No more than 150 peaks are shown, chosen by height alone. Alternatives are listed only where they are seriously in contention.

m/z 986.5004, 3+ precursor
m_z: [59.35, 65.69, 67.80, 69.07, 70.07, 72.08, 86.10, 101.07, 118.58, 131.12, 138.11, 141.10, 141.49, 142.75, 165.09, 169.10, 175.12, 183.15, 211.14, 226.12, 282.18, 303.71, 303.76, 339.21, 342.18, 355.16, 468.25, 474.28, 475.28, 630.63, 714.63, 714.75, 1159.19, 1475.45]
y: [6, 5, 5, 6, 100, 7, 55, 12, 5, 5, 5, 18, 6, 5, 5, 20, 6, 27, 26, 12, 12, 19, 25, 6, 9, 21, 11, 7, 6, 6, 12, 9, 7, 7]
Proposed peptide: IPAGEYDVVIEAVGRPETQESAIEASAR (0.60)
Observed mass: 2956.479 Da
What each peak is: 70.07 -> Imm-P, 72.08 -> Imm-V, 86.10 -> Imm-L/I, 101.07 -> Imm-Q, 141.10 -> internal PA-CO, 169.10 -> internal PA, 175.12 -> y1, 183.15 -> a2, 211.14 -> b2, 226.12 -> internal PAG, 282.18 -> b3, 355.16 -> internal PAGE, 468.25 -> b5

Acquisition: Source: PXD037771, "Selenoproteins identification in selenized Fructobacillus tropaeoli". This one is from Fructobacillus tropaeoli. Conditions of this sample: strain: CRL 2034; material: cell-free extract; medium: MRSf; time: 24 h growth; extract: size-exclusion chromatography selenium peak fraction, trypsin digest. Protease: trypsin. Instrument: Q Exactive HF; fragmentation: HCD.